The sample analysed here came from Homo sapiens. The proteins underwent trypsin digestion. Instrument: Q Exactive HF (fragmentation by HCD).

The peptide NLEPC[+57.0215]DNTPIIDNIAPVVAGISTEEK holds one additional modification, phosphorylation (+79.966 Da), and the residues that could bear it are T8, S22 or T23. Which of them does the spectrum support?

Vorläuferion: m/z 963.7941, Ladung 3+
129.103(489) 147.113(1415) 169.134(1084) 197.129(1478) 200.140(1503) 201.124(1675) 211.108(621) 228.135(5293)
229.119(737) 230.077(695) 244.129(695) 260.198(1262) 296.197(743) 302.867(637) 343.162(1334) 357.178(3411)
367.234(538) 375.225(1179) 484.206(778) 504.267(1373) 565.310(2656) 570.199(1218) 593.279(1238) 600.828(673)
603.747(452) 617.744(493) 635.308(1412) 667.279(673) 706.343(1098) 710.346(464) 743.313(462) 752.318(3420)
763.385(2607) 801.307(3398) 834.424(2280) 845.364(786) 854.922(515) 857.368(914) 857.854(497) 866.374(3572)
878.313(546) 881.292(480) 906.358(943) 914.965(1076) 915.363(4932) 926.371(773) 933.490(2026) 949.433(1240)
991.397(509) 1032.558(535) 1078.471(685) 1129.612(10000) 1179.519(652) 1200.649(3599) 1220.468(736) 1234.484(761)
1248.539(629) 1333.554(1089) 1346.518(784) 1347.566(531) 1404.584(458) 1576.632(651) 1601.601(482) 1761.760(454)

The assignment to T8 agrees with y11(2+) at 565.310, y11 at 1129.612 and y12 at 1200.649, while the assignment to S22 does not. A modification at T8 accounts for y11(2+) at 565.310, y11 at 1129.612 and y12 at 1200.649, whereas one at T23 does not. It is on T8, making the peptide NLEPC[+57.0215]DNT[+79.9663]PIIDNIAPVVAGISTEEK.

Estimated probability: 0.99
Annotation:
y1	147.113
y5	593.279
y7	763.385
y8	834.424
y9	933.490
y10	1032.558
y11	1129.612
y11(2+)	565.310
y12	1200.649
y12(2+)	600.828
b2	228.135
b3	357.178
b10	1234.484
b11	1347.566
b13	1576.632
y1-H2O	129.103
b2-NH3	211.108
b8-H3PO4	926.371
a2	200.140
int(PV-CO)	169.134
int(PV)	197.129
int(IS)	201.124
int(ID)	229.119
int(DN)	230.077
int(PVV)	296.197
int(IDN)	343.162
int(APVV)	367.234